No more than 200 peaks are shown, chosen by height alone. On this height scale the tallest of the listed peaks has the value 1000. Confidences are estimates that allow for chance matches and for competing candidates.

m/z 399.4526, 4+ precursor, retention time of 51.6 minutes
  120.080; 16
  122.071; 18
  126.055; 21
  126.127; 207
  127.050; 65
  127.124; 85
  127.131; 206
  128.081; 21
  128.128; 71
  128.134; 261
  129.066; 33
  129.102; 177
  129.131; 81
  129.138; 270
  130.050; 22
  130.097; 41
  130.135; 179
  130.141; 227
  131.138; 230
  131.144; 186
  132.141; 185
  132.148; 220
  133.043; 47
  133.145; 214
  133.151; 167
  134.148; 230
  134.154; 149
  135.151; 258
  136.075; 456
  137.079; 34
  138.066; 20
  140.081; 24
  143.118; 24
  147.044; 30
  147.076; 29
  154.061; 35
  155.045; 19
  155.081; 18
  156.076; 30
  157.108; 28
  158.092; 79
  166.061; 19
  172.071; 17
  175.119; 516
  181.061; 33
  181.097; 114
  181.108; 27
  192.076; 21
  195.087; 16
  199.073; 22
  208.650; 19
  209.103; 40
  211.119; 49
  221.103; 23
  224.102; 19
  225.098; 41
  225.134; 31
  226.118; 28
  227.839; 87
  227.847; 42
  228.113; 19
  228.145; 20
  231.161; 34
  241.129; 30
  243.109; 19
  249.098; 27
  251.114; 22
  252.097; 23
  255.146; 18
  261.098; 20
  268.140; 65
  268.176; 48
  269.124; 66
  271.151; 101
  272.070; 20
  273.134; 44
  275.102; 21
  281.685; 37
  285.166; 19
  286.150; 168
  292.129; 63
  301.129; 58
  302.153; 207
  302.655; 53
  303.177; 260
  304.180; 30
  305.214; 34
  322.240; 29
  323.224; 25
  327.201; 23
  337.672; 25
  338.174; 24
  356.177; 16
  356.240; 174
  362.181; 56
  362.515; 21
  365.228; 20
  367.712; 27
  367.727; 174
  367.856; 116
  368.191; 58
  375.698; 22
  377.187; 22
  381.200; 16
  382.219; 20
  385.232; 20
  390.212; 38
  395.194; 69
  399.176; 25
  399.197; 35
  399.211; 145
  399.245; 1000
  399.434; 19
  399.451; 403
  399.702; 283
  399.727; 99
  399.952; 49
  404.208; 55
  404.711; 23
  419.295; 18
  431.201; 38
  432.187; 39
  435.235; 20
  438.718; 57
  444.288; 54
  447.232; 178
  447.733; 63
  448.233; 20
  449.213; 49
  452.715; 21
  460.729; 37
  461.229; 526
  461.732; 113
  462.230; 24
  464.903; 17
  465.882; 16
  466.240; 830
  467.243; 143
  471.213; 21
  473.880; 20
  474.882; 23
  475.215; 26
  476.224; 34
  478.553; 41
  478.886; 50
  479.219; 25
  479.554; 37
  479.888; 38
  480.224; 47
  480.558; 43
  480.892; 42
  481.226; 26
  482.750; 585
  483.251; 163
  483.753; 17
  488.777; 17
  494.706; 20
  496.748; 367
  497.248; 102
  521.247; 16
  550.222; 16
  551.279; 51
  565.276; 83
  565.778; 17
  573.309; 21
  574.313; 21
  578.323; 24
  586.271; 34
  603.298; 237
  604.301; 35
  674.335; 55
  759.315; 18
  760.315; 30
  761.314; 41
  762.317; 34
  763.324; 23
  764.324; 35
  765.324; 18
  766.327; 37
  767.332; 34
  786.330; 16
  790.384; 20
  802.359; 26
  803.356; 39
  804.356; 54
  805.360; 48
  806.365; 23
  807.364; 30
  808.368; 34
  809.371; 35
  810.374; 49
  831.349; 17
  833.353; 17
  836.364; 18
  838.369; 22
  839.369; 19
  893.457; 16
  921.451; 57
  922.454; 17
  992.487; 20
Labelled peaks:
| m/z | ion |
|---|---|
| 175.119 | y1 |
| 303.177 | y2 |
| 466.240 | y3 |
| 603.298 | y4 |
| 302.153 | y4²⁺ |
| 674.335 | y5 |
| 337.672 | y5²⁺ |
| 231.161 | b1²⁺ |
| 375.698 | b3²⁺ |
| 404.208 | b4²⁺ |
| 921.451 | b5 |
| 461.229 | b5²⁺ |
| 992.487 | b6 |
| 496.748 | b6²⁺ |
| 565.276 | b7²⁺ |
| 377.187 | b7³⁺ |
| 157.108 | y1-H2O |
| 158.092 | y1-NH3 |
| 285.166 | y2-H2O |
| 286.150 | y2-NH3 |
| 448.233 | y3-H2O |
| 449.213 | y3-NH3 |
| 586.271 | y4-NH3 |
| 494.706 | y8-NH3²⁺ |
| 790.384 | b4-NH3 |
| 452.715 | b5-NH3²⁺ |
| 893.457 | a5 |
| 395.194 | p-NH3⁴⁺ |
| 399.451 | p⁴⁺ |
| 172.071 | GN internal |
| 181.108 | AH-CO internal |
| 209.103 | AH internal |
| 243.109 | GNA internal |
| 273.134 | HY-CO internal |
| 292.129 | YQ internal |
| 301.129 | HY internal |
| 133.043 | Imm-C(cam) |
| 136.075 | Imm-Y |
| 305.214 | tag ion |
| 126.127 | reporter ion |
| 127.124 | reporter ion |
| 127.131 | reporter ion |
| 128.128 | reporter ion |
| 128.134 | reporter ion |
| 129.131 | reporter ion |
| 129.138 | reporter ion |
| 130.135 | reporter ion |
| 130.141 | reporter ion |
| 131.138 | reporter ion |
| 131.144 | reporter ion |
| 132.141 | reporter ion |
| 132.148 | reporter ion |
| 133.145 | reporter ion |
| 133.151 | reporter ion |
| 134.148 | reporter ion |
| 134.154 | reporter ion |
| 135.151 | reporter ion |
| 137.079 | Imm-Y+i |
| 302.655 | y4²⁺+i |
| 304.180 | y2+i |
| 399.702 | p⁴⁺+i |
| 399.952 | p⁴⁺+2i |
| 404.711 | b4²⁺+i |
| 461.732 | b5²⁺+i |
| 462.230 | b5²⁺+2i |
| 467.243 | y3+i |
| 497.248 | b6²⁺+i |
| 565.778 | b7²⁺+i |
| 604.301 | y4+i |
| 922.454 | b5+i |
Proposed peptide: [TMTpro]-REC[Carbamidomethyl]GNAHYQR
Conf.: high
Modifications: a TMTpro tag on the N-terminus and carbamidomethylation on C3
Calculated mass: 1593.7755 Da
Intensity explained: 59%
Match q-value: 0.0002
From protein: Peptidyl-prolyl cis-trans isomerase FKBP8 (FKBP8, Q14318)

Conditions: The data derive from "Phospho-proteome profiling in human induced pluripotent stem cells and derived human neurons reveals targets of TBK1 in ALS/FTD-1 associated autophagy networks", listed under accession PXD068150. The sample derives from Homo sapiens. Conditions of this sample: method: TMTpro 18-plex, Orbitrap HCD MS2. Protein digestion was performed with trypsin. The spectra were recorded with HCD fragmentation.